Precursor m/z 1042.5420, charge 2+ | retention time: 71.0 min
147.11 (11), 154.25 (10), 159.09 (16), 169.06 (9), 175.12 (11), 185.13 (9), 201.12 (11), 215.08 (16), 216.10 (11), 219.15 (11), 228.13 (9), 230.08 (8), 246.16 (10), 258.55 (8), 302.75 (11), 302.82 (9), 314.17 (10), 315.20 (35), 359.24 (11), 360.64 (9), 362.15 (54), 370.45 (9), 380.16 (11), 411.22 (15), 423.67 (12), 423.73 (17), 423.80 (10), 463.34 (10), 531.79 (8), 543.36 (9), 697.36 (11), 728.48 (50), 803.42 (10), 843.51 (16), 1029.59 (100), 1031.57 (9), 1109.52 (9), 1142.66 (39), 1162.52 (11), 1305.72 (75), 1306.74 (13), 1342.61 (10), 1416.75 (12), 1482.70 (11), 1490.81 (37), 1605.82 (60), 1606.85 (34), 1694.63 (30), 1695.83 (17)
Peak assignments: y1 +R = 175.12, y2 +A = 246.16, y3 +L = 359.24, y5 +AL = 543.36, y6 +K(+57.02) = 728.48, y7 +D = 843.51, y8 +W = 1029.59, y9 +I = 1142.66, y10 +Y = 1305.72, y12 +GQ = 1490.81, y13 +D = 1605.82, y13^2 = 803.42, b3 +MTF = 380.16, y11-NH3 = 1416.75, b2-H2O = 215.08, b3-H2O = 362.15, int. AL = 185.13, W immonium = 159.09
Match: MTFVDGQYIWDK(+57.02)ALLAR
Confidence in the match: highly likely, 90%
Calculated monoisotopic mass: 2083.0561 Da; Protein: Larval serum protein 1 gamma chain (Lsp1gamma, P11997); Organism: Drosophila melanogaster; Residues the ladder does not order: M1-F3, G6-Q7, A13-L14

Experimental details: The sample was obtained from Drosophila melanogaster. Conditions of this sample: material: flight muscle. The digestion used trypsin. For these measurements the instrument was Q Exactive HF and fragmentation was done by HCD.